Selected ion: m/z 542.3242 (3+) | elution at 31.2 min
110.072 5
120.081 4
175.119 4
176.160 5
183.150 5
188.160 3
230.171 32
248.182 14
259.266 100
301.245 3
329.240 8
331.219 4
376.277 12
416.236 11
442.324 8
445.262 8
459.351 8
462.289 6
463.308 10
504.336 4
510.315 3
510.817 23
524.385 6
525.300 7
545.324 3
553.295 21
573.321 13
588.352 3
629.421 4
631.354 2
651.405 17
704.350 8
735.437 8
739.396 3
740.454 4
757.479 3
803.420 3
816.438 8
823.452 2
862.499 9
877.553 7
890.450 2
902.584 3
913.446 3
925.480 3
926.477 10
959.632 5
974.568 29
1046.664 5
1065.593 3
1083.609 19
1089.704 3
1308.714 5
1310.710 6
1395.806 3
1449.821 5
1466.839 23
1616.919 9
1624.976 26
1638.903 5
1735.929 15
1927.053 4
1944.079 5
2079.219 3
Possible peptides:
1. [TMT6plex]-SK[TMT6plex]QGN[Deamidated]FQK[TMT6plex] - weak
Observed mass: 1623.951 Da
Ion assignments:
m/z 120.081: imm. F
m/z 230.171: whole tag
m/z 376.277: y(1)
m/z 504.336: y(2)
m/z 651.405: y(3)
m/z 823.452: y(5)
m/z 974.568: b(5)
m/z 1624.976: precursor

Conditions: This sample is of Bacillus subtilis PY79 origin. Sample conditions: strain: PY79; material: mature spores; extract: high pH reversed-phase peptide fraction; fraction: 6. Protease: trypsin. MS used: Orbitrap Fusion.